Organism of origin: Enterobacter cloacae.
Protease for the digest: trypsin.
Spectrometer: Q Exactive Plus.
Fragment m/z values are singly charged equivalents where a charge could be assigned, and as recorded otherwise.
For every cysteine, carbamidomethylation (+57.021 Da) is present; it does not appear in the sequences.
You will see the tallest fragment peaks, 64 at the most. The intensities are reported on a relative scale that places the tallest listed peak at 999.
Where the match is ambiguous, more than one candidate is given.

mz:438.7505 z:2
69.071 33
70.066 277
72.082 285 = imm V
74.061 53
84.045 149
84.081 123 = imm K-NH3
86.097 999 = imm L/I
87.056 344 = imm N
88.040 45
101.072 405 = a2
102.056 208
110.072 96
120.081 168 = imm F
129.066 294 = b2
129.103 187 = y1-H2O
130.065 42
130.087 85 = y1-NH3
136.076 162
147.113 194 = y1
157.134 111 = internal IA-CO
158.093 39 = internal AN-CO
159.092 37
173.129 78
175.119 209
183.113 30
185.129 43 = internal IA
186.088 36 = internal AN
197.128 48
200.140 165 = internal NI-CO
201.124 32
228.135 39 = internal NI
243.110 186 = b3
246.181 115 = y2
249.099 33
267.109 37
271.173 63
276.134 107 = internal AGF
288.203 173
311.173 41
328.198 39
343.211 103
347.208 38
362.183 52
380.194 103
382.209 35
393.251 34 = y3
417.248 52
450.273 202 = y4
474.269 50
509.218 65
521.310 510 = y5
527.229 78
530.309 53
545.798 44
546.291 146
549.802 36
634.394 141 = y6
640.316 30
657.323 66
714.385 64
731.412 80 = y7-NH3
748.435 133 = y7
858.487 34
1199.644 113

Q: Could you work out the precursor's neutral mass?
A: The calculation (m/z − 1.00728) × 2 returns 875.486 Da.

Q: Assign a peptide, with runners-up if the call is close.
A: GANIAGFVK
ID confidence: 0.99
Next best: n/a

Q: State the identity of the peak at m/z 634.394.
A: For m/z 634.394, the assignment is y6: the last 6 residues (IAGFVK), charge 1+.

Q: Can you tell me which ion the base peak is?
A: The peak at m/z 86.097 comes from imm L/I, that is, the immonium ion of leucine or isoleucine.